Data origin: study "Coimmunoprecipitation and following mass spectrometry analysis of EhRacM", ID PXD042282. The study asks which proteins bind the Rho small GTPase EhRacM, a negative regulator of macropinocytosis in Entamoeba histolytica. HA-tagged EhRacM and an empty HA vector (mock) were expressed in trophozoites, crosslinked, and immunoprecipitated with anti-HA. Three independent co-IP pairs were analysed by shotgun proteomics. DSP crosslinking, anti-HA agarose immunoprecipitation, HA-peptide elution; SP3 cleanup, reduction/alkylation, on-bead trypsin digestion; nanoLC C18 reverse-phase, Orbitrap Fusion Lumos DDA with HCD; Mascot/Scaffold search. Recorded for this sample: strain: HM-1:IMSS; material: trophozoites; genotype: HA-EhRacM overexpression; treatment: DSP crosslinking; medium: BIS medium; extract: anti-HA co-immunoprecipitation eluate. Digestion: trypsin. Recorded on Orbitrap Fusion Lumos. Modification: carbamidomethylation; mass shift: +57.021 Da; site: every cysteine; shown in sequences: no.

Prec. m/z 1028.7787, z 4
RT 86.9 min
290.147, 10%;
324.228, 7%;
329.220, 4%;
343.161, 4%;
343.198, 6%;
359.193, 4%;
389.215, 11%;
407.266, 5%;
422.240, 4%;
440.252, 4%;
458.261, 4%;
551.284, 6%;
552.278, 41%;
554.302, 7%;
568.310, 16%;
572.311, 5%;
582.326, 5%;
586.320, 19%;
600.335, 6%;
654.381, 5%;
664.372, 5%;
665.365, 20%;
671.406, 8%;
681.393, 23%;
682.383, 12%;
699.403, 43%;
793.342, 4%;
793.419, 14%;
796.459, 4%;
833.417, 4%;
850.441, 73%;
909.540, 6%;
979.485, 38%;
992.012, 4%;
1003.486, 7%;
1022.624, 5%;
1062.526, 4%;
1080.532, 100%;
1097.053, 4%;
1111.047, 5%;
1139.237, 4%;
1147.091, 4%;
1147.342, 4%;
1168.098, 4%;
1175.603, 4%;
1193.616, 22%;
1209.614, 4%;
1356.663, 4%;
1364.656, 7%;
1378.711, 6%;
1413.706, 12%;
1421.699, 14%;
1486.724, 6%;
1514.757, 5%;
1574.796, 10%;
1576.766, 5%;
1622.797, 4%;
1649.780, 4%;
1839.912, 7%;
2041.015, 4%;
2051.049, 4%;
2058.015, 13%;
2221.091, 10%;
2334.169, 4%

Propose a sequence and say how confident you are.
VGSITQIPILTM(ox)PNDDITHPIPDLTGYITEGQIYVDR
Confidence: 99%

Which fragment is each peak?
1080.532 y9, 850.441 y7, 699.403 b7, 552.278 y4, 979.485 y8, 681.393 b7-H2O, 1193.616 y10, 665.365 y5, 586.320 b6, 568.310 b6-H2O, 793.419 y6, 1421.699 y25²⁺, 1413.706 y12, 682.383 b7-NH3, 389.215 y3, 290.147 y2, 671.406 a7, 324.228 int. IPI, 1839.912 y16, 1364.656 y24-NH3²⁺, 343.198 int. ITQ, 909.540 b9, 1378.711 b26²⁺, 1022.624 b10, 572.311 int. PILTM(ox), 1514.757 y13, 796.459 b8, 1175.603 y10-H2O, 833.417 y7-NH3, 359.193 int. GSIT, 1062.526 y9-H2O, 440.252 b5-H2O, 458.261 b5

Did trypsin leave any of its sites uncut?
Count: 0.

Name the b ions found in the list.
b5, b6, b7, b8, b9, b10 and b26.

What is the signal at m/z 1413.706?
The peak at m/z 1413.706 belongs to y12, i.e. the last 12 residues (GYITEGQIYVDR), charge 1+.

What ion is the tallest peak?
The signal at m/z 1080.532 corresponds to y9, namely the last 9 residues (TEGQIYVDR), charge 1+.